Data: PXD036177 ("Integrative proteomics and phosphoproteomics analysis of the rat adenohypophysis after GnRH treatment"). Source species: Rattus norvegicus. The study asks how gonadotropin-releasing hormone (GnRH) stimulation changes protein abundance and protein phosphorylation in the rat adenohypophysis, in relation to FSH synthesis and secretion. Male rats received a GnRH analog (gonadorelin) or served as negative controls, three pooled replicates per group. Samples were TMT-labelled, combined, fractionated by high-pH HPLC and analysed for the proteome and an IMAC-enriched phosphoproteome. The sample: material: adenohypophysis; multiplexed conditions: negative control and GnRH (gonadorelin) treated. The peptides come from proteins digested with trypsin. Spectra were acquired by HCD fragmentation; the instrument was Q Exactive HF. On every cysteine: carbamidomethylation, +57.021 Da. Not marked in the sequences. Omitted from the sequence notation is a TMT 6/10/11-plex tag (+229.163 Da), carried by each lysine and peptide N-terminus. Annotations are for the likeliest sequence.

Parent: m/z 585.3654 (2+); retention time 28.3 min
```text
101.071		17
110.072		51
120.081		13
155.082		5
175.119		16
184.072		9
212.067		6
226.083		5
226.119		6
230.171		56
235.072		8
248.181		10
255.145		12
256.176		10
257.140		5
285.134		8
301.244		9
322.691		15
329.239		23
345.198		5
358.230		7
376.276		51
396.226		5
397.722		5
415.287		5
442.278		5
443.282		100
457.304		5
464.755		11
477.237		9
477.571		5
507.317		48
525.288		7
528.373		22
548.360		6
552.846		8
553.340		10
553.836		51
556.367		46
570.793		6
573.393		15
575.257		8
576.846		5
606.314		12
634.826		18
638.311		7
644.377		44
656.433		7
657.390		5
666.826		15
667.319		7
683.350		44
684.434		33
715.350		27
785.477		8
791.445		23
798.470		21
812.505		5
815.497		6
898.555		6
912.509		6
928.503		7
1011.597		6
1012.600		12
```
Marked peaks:
- 175.119: y1
- 812.505: y7
- 358.230: b1
- 457.304: b2
- 785.477: b5
- 898.555: b6
- 255.145: y2-NH3
- 576.846: parent-NH3++
- 101.071: immonium Q
- 230.171: intact tag
Call: QVISQLPR (0.90)
PTMs: only the fixed ones | Elemental formula: C49[13C]4H93N14[15N]O14 | Monoisotopic mass: 1168.7131 Da | Precursor mass error: +2.7 ppm | Matched intensity: 13% | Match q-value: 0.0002 | Protein: Inositol polyphosphate 5-phosphatase OCRL (Ocrl, D3ZGS3) | Protein positions: 824-831 | Species: Rattus norvegicus | Observed mass: 1168.716 Da